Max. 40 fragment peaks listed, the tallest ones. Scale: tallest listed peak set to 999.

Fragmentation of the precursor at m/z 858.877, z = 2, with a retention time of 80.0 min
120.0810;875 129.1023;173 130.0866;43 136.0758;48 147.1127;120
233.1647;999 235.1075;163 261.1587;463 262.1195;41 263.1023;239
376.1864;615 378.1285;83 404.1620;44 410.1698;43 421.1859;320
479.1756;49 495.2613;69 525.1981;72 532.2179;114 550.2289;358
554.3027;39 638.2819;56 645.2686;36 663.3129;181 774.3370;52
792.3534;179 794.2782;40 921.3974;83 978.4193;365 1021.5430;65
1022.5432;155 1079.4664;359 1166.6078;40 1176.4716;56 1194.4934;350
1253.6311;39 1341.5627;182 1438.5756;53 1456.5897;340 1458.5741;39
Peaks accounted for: 120.0810 (imm(F)), 129.1023 (y1-H2O), 130.0866 (y1-NH3), 147.1127 (y1), 233.1647 (a2), 235.1075 (internal-FD-CO), 261.1587 (b2), 263.1023 (internal-FD), 376.1864 (b3), 378.1285 (internal-DFD), 404.1620 (y3-NH3), 410.1698 (internal-FDF), 421.1859 (y3), 479.1756 (internal-DFDT), 525.1981 (internal-FDFD), 532.2179 (y4-H2O), 550.2289 (y4), 638.2819 (b5), 663.3129 (y5), 774.3370 (y6-H2O), 792.3534 (y6), 921.3974 (y7), 978.4193 (y8), 1079.4664 (y9), 1194.4934 (y10), 1341.5627 (y11), 1438.5756 (b12-H2O), 1456.5897 (b12)
Putative peptide: LFDFDTGEEIEC[Carbamidomethyl]NK
Confidence: high, 99%
Modifications: carbamidomethylation on C12 | Source protein: Serine-threonine kinase receptor-associated protein (AXG93_868s1270, A0A176VK06) | Order taken from the database: L1-F2

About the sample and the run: Species: Marchantia polymorpha. Protein cleavage by trypsin. Fragmentation was carried out by HCD, with Q Exactive Plus as the instrument.